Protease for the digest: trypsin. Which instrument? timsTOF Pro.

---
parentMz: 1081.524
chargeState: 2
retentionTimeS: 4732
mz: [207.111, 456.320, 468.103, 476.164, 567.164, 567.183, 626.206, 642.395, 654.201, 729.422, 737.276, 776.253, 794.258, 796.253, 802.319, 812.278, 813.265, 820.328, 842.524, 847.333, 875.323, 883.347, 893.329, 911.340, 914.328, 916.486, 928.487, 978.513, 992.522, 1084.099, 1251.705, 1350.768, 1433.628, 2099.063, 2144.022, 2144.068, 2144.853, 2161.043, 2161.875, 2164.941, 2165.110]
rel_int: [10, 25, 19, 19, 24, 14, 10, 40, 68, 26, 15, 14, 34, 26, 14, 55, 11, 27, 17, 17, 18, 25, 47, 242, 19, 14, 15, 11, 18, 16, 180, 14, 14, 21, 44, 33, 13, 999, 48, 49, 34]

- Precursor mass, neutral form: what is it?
  Applying (m/z − 1.00728) × 2 yields 2161.033 Da.

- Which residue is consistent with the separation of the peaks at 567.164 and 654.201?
  The spacing comes out at 87.037. That corresponds to serine (S), residue mass 87.032.

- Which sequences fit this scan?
  C[Carbamidomethyl]M[Oxidation]C[Carbamidomethyl]VSSAVPSPQISWPVLK (confidence 99%)

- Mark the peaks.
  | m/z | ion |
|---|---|
| 456.320 | y4+ |
| 642.395 | y5+ |
| 729.422 | y6+ |
| 842.524 | y7+ |
| 1251.705 | y11+ |
| 1350.768 | y12+ |
| 468.103 | b3+ |
| 567.164 | b4+ |
| 654.201 | b5+ |
| 812.278 | b7+ |
| 911.340 | b8+ |
| 1433.628 | b13+ |
| 992.522 | y18-H2O++ |
| 794.258 | b7-H2O+ |
| 893.329 | b8-H2O+ |
| 626.206 | a5+ |
| 883.347 | a8+ |